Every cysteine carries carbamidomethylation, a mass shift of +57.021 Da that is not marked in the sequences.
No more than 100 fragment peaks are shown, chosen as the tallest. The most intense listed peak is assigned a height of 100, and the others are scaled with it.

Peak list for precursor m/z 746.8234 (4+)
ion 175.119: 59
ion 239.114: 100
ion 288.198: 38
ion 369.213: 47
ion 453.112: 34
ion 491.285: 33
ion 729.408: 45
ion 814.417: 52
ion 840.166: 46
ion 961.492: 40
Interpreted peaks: 175.119 y(1) +R | 814.417 y(7) | 961.492 y(8) +F | 239.114 b(2) +TH
Shortlist: {"THTGEKPYQCEECDKCFSQSSHLR": "60%", "something else": "40%"}

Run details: Species listed for the study: Homo sapiens and Mus musculus. Experimental condition: material: testis lysate; treatment: anti-WSB2 pull-down. Protein digestion was performed with trypsin. Tandem mass spectra were obtained on Orbitrap Fusion Lumos. The peak lists were processed by MaxQuant, which moves fragments of known charge to their 1+ m/z.